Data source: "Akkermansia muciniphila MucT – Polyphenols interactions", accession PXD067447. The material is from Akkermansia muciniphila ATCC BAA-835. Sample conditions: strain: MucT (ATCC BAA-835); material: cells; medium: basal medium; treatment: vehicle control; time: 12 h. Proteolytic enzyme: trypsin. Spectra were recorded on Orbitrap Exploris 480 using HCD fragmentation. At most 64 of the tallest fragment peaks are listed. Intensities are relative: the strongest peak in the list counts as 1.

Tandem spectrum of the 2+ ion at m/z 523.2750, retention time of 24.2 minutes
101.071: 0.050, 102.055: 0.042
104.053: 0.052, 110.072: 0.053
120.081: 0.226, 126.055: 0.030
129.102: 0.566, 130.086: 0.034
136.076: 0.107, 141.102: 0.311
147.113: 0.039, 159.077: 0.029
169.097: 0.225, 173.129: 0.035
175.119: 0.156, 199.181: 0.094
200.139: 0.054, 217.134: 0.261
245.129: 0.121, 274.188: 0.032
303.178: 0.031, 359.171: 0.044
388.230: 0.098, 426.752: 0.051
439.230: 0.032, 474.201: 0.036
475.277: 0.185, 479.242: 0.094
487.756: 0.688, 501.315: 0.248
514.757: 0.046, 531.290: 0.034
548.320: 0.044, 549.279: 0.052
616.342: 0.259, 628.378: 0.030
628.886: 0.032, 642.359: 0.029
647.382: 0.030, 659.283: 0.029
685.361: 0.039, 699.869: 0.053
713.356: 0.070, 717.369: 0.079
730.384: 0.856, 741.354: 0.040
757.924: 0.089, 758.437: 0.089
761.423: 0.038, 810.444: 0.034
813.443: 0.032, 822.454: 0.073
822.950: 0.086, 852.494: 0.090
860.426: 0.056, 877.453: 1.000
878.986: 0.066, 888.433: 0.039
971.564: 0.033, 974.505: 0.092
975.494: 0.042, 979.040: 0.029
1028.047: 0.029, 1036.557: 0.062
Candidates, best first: {"APFNDLNVR": "99%"}
Molecular formula: C46H72N14O14
Monoisotopic mass: 1044.5352 Da
Mass error: +0.2 ppm
Matched intensity: 64%
Measured neutral mass: 1044.535 Da
Residues the ladder does not order: none
What each peak is:
- 175.119: y1
- 274.188: y2
- 388.230: y3
- 501.315: y4
- 616.342: y5
- 730.384: y6
- 877.453: y7
- 439.230: y7++
- 974.505: y8
- 487.756: y8++
- 169.097: b2
- 713.356: y6-NH3
- 860.426: y7-NH3
- 479.242: y8-NH3++
- 141.102: a2
- 514.757: p-NH3++
- 217.134: internal-PF-CO
- 245.129: internal-PF
- 359.171: internal-PFN
- 474.201: internal-PFND
- 120.081: imm. F